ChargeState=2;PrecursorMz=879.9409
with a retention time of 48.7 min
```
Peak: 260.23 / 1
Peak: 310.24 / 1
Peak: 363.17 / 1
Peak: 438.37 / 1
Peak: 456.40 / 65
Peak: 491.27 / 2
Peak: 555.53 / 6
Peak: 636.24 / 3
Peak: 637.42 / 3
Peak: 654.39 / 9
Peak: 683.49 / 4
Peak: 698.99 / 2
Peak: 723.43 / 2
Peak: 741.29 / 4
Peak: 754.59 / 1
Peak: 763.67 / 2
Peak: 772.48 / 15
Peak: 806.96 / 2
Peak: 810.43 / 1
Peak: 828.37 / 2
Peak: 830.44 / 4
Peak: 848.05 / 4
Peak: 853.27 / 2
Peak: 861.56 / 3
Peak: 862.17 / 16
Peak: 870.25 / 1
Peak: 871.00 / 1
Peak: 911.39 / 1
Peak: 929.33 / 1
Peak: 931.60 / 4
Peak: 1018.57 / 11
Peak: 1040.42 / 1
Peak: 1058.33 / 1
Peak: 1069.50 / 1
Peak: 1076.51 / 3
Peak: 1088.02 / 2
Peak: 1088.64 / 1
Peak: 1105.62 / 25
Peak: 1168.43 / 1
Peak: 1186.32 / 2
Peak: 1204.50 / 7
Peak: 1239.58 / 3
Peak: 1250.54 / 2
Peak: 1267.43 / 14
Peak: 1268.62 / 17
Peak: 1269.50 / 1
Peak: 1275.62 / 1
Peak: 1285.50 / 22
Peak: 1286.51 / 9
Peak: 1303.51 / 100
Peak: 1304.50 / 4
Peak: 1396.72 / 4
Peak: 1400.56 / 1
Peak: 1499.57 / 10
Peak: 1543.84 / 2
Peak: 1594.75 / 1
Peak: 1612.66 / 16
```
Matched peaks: y2 (260.23); y4 (456.40); y5 (555.53); b5-H2O (636.24); b5-NH3 (637.42); b5 (654.39); y6 (683.49); b6-H2O (723.43); b6 (741.29); y13 2+ (772.48); b7 (828.37); y7 (830.44); y8 (931.60); y9 (1018.57); b9 (1076.51); y10 (1105.62); b10 (1204.50); y11-H2O (1250.54); y11 (1268.62); y11 M+1 (1269.50); b11-H2O (1285.50); b11 (1303.51); b11 M+1 (1304.50); y12 (1396.72); b13 (1499.57); y13 (1543.84); b14 (1612.66)
Suggested sequence: SQFQYSSTM[Oxidation]QVPVLK (secure, 99%)
Modifications: oxidation on M9 | Molecular formula: C78H123N19O25S | Monoisotopic mass: 1757.8658 Da | Mass error: +0.8 ppm | Cleavages seen: 12 of 14 | From protein: Large ribosomal subunit protein uL5 (rplE, Q8A488) | Location: 21-35 | Measured neutral mass: 1757.867 Da | Residues whose order the peaks leave open: S1-Q2, P12-V13

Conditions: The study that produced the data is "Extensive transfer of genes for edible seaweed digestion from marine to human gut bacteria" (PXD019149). This sample is of Bacteroides thetaiotaomicron origin. Sample conditions: strain: 3731. Digestion: trypsin. Instrument = LTQ Orbitrap Classic; fragmentation = CID. Low-resolution MS/MS; allow 0.5 m/z on fragment masses.